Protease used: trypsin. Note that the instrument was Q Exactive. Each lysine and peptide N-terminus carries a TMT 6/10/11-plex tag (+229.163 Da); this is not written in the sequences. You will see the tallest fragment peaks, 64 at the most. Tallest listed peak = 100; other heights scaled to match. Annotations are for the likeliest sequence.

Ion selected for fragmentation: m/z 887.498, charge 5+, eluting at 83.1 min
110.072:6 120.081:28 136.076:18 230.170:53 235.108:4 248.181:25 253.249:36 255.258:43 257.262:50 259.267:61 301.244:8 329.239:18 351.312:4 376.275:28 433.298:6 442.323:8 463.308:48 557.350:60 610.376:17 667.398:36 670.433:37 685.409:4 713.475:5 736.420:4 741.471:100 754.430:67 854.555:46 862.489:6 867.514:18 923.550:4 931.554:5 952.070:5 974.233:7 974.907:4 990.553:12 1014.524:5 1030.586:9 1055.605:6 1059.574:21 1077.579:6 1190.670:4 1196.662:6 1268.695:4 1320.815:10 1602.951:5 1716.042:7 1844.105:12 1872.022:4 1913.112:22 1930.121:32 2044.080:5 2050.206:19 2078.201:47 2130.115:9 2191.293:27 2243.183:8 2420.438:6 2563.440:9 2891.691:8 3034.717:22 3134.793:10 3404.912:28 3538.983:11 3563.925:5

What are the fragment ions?
y(1) 376.275
y(2) 463.308
y(3) 610.376
y(4) 667.398
y(5) 754.430
y(6) 867.514
y(7) 1030.586
b(1) 329.239
b(2) 442.323
b(3) 557.350
b(4) 670.433
b(5) 741.471
b(6) 854.555
b(10) 1320.815
b(13) 1602.951
b(14) 1716.042
b(15) 1844.105
b(17) 2078.201
b(18) 2191.293
y(5)-H2O 736.420
b(16)-H2O 1913.112
a(1) 301.244
a(5) 713.475
a(17) 2050.206
internal SF 235.108
imm. F 120.081
imm. Y 136.076
intact tag 230.170

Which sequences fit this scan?
VLDLAIPVNRPGQLQSFLLSGNKNQQNYLSGFSK (strong)

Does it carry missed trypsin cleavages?
The number of missed sites is 1: after K23.

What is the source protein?
Cupin type-1 domain-containing protein (KIW84_055579, A0A9D5AFY5, Pisum sativum), residues 84 to 117.